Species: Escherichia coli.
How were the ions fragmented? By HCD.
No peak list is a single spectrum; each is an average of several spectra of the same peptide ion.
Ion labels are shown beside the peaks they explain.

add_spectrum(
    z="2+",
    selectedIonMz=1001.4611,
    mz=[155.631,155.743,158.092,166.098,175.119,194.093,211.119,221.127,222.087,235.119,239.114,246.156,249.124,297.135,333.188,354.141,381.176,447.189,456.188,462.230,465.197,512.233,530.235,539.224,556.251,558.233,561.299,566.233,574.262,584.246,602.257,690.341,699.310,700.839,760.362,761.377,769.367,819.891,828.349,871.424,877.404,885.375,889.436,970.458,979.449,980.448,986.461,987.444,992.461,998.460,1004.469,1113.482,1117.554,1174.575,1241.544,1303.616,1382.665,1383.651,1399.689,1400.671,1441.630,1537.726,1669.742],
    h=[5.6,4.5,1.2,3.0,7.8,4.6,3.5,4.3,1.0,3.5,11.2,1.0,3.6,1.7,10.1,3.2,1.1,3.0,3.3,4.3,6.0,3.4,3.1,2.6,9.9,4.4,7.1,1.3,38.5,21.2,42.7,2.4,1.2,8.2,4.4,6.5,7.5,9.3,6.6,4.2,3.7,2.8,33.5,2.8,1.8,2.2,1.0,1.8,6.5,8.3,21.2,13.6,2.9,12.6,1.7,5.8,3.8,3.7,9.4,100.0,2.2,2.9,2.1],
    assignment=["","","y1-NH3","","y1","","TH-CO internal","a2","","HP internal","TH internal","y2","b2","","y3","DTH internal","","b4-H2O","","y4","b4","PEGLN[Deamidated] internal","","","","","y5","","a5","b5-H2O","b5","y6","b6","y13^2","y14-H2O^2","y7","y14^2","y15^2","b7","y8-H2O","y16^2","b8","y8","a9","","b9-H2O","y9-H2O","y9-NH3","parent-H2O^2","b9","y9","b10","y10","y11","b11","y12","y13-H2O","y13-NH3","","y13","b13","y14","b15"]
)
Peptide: TFDTHPEGLN[Deamidated]QAEVESAR
Estimated probability: 0.99
PTMs: deamidation on N10 | Chemical formula: C84H128N24O33 | Calculated monoisotopic mass: 2000.9076 Da | Intensity explained: 89% | Backbone bonds with an ion: 16 of 17 | Stretches of unproven order: T1-F2